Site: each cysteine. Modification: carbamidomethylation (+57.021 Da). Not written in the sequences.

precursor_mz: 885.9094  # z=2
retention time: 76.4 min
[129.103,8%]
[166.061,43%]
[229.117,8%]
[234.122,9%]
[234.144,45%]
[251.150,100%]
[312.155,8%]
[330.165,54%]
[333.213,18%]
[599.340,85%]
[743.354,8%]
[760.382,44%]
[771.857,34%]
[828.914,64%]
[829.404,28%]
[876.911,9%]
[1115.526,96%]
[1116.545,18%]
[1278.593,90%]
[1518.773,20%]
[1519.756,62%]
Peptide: IDTYYGSLDEHDKSK (prob. 0.90)
Mods: none
Chemical formula: C77H115N19O29
Precursor mass error: -3.7 ppm
Matched intensity: 41%
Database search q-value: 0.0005
From protein: Histidine-specific outer membrane porin D (opdC, Q88PP9)
Protein positions: 196-210
Species: Pseudomonas putida
Order not fixed by the main ion series: I1-D2, G6-K13, S14-K15
Marked peaks: 1115.53 is y10; 1278.59 is y11; 330.17 is b3; 234.14 is y2; 771.86 is y13(2+); 876.91 is p-H2O(2+); 229.12 is b2; 129.10 is y1-H2O; 312.16 is b3-H2O

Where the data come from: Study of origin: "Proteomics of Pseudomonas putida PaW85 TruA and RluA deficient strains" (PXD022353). Organism(s): Pseudomonas putida KT2440. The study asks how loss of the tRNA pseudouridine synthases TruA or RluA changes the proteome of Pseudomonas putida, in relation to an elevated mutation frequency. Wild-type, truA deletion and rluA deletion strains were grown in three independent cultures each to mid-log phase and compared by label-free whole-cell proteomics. Sample details: strain: PaW85 (KT2440 isogenic); material: whole cells; genotype: rluA deletion; medium: M9 glucose + casamino acids; time: mid-log phase. Digestion was done with trypsin. The peptides were measured on LTQ Orbitrap XL.